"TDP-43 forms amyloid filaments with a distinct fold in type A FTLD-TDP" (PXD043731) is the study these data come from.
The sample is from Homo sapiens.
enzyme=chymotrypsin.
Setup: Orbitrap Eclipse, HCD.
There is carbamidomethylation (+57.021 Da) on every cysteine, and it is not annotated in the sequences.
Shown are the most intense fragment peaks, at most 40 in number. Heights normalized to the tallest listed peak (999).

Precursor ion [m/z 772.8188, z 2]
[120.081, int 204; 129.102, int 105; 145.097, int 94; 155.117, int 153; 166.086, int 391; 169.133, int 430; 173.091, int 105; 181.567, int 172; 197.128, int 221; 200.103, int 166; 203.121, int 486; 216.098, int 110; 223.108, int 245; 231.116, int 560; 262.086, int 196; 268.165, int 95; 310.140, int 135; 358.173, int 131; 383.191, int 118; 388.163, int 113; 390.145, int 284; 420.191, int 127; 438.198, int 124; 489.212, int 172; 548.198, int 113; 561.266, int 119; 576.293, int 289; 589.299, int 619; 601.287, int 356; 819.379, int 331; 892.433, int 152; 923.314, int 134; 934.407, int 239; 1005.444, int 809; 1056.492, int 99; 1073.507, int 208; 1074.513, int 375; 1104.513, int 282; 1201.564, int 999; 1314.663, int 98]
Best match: TCQVCGCGLAQSGF
ID confidence: 99%
Other contenders: none found
Elemental formula: C61H97N19O22S3
Calculated monoisotopic mass: 1543.6218 Da
Mass error: +0.8 ppm
Intensity explained: 20%
Bonds covered: 8 of 13
Organism: Homo sapiens
Neutral mass: 1543.623 Da
Order taken from the database: T1-C2, C5-G8, L9-A10
Marked peaks: 166.086 -> y1, 223.108 -> y2, 310.140 -> y3, 438.198 -> y4, 262.086 -> b2, 390.145 -> b3, 489.212 -> b4, 923.314 -> b8, 420.191 -> y4-H2O, 120.081 -> immonium F